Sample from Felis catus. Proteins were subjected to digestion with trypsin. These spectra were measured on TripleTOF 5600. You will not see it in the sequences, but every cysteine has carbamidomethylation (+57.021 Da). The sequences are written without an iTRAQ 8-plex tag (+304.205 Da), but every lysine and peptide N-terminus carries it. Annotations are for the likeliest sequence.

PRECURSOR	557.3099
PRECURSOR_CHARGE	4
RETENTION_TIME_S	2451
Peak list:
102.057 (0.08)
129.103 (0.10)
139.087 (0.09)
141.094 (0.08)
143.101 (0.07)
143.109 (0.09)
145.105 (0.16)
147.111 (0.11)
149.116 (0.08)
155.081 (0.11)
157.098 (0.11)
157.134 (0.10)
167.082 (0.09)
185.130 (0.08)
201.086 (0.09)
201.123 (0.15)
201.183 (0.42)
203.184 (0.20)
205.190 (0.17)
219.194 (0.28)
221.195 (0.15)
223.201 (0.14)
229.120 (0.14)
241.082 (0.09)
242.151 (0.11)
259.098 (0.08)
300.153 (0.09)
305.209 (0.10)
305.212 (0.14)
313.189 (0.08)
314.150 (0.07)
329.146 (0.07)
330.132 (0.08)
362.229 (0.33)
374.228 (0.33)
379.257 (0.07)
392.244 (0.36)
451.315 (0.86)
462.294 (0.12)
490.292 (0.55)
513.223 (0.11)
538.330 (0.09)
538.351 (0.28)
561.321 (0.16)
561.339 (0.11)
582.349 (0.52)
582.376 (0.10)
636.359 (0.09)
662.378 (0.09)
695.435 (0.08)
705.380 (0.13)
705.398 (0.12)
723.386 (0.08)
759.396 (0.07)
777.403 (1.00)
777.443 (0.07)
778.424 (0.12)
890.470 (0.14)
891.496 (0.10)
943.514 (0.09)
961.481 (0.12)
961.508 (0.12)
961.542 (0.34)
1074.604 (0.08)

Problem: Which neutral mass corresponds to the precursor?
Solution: The expression (m/z − 1.00728) × 4 evaluates to 2225.210 Da.

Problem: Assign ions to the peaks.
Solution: 451.315 is y1 +K, 582.349 is y2 +M, 695.435 is y3 +I, 362.229 is b1 +G, 490.292 is b2 +Q, 561.339 is b3 +A, 662.378 is b4 +T, 777.403 is b5 +D, 961.542 is b7 +IA, 1074.604 is b8 +I, 759.396 is b5-H2O, 943.514 is b7-H2O, 462.294 is a2, 300.153 is internal DIA, 329.146 is internal QAE, 305.212 is cleaved tag

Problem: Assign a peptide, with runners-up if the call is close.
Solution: GQATDIAIQAEEIMK - 99%

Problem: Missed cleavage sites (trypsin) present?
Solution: No.

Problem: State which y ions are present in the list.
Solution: y1, y2 and y3.